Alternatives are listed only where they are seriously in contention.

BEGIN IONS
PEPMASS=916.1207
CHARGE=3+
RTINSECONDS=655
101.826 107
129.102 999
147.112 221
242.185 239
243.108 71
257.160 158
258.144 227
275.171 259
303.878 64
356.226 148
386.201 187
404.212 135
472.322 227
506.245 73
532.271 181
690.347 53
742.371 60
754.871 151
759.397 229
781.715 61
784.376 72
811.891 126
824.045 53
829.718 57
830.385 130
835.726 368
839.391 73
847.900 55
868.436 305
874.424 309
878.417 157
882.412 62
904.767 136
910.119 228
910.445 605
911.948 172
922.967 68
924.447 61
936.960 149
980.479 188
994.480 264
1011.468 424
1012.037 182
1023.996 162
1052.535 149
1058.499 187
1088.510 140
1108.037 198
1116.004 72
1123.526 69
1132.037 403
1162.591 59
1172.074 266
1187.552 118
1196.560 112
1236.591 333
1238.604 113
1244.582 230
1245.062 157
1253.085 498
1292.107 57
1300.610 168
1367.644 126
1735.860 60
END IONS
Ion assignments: y1 +K (147.112) | y2 +Q (275.171) | y3 +E (404.212) | y4 +Q (532.271) | y6 +QV (759.397) | y7 +D (874.424) | y8 +H (1011.468) | y8^2 (506.245) | y10 +NL (1238.604) | y11 +E (1367.644) | y14^2 +QAQ (847.900) | y15^2 +K (911.948) | y16^2 +H (980.479) | y17^2 +S (1023.996) | y18^2 +E (1088.510) | y19^2 +S (1132.037) | y21^2 +NQ (1253.085) | y21^3 (835.726) | y22^3 +K (878.417) | b2 +LK (242.185) | b3 +N (356.226) | b8 (924.447) | b9 +K (1052.535) | b12^2 +QAQ (690.347) | b13^2 +E (754.871) | b14^2 +N (811.891) | b15 +L (1735.860) | b15^2 (868.436) | b16^2 +H (936.960) | b17^2 +D (994.480) | b18^2 +Q (1058.499) | b19^2 +V (1108.037) | b20^2 +Q (1172.074) | b21^2 +E (1236.591) | b22^2 +Q (1300.610) | y1-H2O (129.102) | y2-H2O (257.160) | y2-NH3 (258.144) | y3-H2O (386.201) | y6-NH3 (742.371) | y14-NH3^2 (839.391) | y19-NH3^2 (1123.526) | y20-NH3^2 (1187.552) | y21-NH3^2 (1244.582) | b10-H2O (1162.591) | b22-NH3^2 (1292.107) | prec-H2O^3 (910.119) | prec-NH3^3 (910.445) | NQ internal (243.108)
Peptide: LKNQSESHKQAQENLHDQVQEQK (confident)
PTMs: none | Chemical formula: C113H184N38O42 | Theoretical neutral mass: 2745.3430 Da | Intensity explained: 87% | Backbone bonds with an ion: 20 of 22 | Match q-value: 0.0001 | Observed mass: 2745.340 Da | Order taken from the database: Q10-Q12

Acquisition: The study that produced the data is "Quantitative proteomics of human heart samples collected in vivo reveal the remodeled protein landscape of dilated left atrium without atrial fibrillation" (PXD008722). Sample organism: Homo sapiens. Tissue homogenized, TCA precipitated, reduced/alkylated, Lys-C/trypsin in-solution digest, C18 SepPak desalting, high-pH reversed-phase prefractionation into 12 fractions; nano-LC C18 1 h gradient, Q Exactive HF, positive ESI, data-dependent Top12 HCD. Sample conditions: material: right atrium biopsy; clinical group: mitral valve regurgitation; fraction: 4. The digest was prepared with trypsin. MS2 fragmentation method: HCD.